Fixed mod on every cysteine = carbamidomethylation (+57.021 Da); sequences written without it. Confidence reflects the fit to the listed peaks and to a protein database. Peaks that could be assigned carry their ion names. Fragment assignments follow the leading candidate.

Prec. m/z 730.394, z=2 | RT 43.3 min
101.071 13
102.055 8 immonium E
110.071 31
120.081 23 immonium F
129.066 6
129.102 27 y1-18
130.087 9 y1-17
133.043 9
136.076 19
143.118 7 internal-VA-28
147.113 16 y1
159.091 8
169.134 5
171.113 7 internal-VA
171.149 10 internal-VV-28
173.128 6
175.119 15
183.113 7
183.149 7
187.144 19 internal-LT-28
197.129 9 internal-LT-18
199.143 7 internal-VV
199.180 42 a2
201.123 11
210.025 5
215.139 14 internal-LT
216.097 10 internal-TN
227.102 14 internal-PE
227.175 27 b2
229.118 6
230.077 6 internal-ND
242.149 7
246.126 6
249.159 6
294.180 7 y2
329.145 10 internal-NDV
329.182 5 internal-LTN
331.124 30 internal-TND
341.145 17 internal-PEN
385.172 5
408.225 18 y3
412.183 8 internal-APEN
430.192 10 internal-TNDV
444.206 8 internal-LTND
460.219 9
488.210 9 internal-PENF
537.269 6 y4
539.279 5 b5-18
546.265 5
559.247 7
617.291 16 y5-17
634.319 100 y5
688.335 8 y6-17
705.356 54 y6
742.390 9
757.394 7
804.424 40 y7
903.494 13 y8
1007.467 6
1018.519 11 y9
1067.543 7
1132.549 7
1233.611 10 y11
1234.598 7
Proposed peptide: ILTNDVVAPENFK
Confidence in the match: 0.99
Mods: none
Calculated mass: 1458.7718 Da
Intensity explained: 73%
Bond coverage: 10 of 12
Source protein: Maestro heat like repeat family member 2B (MROH2B, A0AC11B5U8)
Residues: 915-927
Taxon: Ovis aries
Specificity: one end was not made by the enzyme

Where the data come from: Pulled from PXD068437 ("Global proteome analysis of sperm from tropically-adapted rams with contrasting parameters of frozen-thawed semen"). Sample from Ovis aries. Washed sperm lysed in urea buffer, acetone-precipitated, reduced with DTT, alkylated with iodoacetamide, trypsin digested, C18 desalted; nano-UHPLC C18 with 170 min gradient, Q Exactive Plus, positive-mode DDA top-20 HCD, technical duplicates. The sample: strain: hair sheep. For digestion, trypsin was used. Mass spectrometer used: Q Exactive Plus.